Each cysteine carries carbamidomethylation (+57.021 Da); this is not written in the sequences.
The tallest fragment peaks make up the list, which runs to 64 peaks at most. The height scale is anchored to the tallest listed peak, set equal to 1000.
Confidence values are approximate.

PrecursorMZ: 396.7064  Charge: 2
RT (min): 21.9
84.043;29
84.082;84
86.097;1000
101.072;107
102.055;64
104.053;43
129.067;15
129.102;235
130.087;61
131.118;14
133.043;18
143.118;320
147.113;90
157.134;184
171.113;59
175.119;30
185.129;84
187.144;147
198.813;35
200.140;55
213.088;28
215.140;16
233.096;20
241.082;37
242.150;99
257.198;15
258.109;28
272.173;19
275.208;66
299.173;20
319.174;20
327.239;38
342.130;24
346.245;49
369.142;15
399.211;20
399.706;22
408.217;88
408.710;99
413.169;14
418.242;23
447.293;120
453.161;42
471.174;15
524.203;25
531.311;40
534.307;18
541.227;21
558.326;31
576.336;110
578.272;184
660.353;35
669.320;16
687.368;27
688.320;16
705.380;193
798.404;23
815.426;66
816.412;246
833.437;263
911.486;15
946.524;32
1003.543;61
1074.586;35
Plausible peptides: {"TICVGSR": "75%", "TLCVGSR": "15%"}
Mass alone cannot separate the I and L versions.
Fragment matches under the best match: immonium L/I 86.097, immonium C(cam) 133.043, y1 175.119, a2 187.144, b2 215.140, y3 319.174, y4 418.242, y5 578.272
Likely co-fragmented peptide: LAGIQEETAKK (3+, m/z 396.56): y1 147.113, b2 185.129, b3 242.150, y2 275.208, y3 346.245, y4 447.293, y5 576.336, y6 705.380, y7 833.437, y8 946.524, y9 1003.543, y10 1074.586

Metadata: The sample: organism: Treponema phagedenis; material: cell pellet. Proteolysis was carried out with trypsin. Run on Q Exactive.